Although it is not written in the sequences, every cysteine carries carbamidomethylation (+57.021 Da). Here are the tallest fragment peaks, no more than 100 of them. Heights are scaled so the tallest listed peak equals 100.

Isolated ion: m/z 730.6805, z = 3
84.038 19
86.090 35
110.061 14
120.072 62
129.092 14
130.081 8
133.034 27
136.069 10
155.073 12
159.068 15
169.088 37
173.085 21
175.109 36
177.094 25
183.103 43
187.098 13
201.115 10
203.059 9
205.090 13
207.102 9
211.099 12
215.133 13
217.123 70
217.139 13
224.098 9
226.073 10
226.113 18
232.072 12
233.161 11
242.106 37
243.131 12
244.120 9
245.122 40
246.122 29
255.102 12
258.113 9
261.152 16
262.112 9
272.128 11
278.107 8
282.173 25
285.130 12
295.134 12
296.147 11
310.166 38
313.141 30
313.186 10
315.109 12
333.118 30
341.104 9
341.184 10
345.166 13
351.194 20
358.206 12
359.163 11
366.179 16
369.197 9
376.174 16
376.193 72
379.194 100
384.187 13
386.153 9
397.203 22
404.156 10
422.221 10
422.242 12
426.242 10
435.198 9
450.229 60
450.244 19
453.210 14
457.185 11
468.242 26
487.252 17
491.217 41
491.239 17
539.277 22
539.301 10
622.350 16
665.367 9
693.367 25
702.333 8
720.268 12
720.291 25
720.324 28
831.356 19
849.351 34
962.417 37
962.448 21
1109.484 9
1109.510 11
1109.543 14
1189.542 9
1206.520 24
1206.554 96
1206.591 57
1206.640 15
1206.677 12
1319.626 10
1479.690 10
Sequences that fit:
  (pyro)-QVVSAATACIPFLENDDSNR, probability 99%
Modified residues: cyclisation to pyroglutamate on the N-terminus; Calculated mass: 2189.0059 Da; Backbone bonds with an ion: 10 of 19; Protein's organism: Bacillus subtilis; Neutral mass: 2189.020 Da
Fragment annotation:
m/z 379.194: b4-H2O
m/z 1206.554: y10
m/z 376.193: y3
m/z 450.229: b5-H2O
m/z 491.217: y4
m/z 962.417: y8
m/z 468.242: b5
m/z 693.367: b8-H2O
m/z 720.291: y6
m/z 397.203: b4
m/z 539.277: b6
m/z 487.252: internal PFLE
m/z 359.163: y3-NH3
m/z 1319.626: y11
m/z 404.156: internal ATAC
m/z 1109.484: y9

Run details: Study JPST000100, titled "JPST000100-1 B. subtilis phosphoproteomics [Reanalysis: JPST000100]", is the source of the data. The sample was obtained from Bacillus subtilis. Bacterial protein digestion, phosphopeptide enrichment, LC-MS/MS on a TripleTOF 5600. Experimental condition: extract: phosphopeptide enrichment. Protein digestion was performed with trypsin. Instrument used: TripleTOF 5600.